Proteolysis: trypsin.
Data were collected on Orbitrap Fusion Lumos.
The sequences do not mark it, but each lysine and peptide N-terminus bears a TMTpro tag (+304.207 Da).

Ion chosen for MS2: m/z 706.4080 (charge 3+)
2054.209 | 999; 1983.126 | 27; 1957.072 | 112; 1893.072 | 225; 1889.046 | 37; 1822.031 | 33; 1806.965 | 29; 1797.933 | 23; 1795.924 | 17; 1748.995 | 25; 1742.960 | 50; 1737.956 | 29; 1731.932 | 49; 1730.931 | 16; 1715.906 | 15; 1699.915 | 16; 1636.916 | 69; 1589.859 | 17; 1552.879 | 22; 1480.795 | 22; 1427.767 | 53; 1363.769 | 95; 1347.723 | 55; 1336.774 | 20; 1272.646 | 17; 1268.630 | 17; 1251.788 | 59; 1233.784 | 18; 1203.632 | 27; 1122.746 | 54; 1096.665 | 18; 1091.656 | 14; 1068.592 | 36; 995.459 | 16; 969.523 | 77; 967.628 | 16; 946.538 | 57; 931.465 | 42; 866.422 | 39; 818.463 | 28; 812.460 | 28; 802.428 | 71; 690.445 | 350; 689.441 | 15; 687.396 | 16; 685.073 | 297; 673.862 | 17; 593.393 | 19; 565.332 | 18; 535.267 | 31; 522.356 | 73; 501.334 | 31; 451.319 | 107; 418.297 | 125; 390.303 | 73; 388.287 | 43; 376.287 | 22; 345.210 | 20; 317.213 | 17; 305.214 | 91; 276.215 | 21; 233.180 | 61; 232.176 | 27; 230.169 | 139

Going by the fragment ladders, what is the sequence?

The precursor ion at m/z 706.4080 carries charge 3+, so its neutral mass is 2116.202 Da.

Series: y; read from: C-terminus; start: water plus a proton (19.018):
y1 451.319: +432.301 = K(+304.21)
y2 522.356: +71.037 = A
y3 593.393: +71.037 = A
y4 690.445: +97.052 = P
y5 1122.746: +432.301 = K(+304.21)
y6 1251.788: +129.042 = E
y 1552.879: +301.091 = a gap (could be D + W, in either order)
y 1699.915: +147.036 = M(+15.99)
How far from the last y ion to MH+? 417.29 = L/I with the terminal +304.21

Reading from the N-terminal end, the b series starts at a proton (1.007):
b1 418.297: +417.290 = L/I with the terminal +304.21
b2 565.332: +147.035 = M(+15.99)
b 866.422: +301.090 = a gap (could be D + W, in either order)
b 995.459: +129.037 = E
b 1427.767: +432.308 = K(+304.21)

Reading, N- to C-terminus: LM[+15.9949](301.090 Da)EKPAAK (unresolved stretches are given as masses). L = Leu or Ile.

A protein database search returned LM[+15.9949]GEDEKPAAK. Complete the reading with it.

301.090 = GED (calculated 301.091)
The whole peptide comes to 2116.202 Da, against 2116.202 measured.

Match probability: 99%
Matched peaks: 690.445: y4; 685.073: parent-64^3; 418.297: b1; 451.319: y1; 1363.769: b7-64; 305.214: tag ion; 390.303: a1; 522.356: y2; 802.428: b5-64; 1251.788: y6; 1122.746: y5; 1427.767: b7; 931.465: b6-64; 866.422: b5; 501.334: b2-64; 1552.879: y9; 593.393: y3; 1233.784: y6-18; 565.332: b2; 687.396: b4-64; 995.459: b6; 1699.915: y10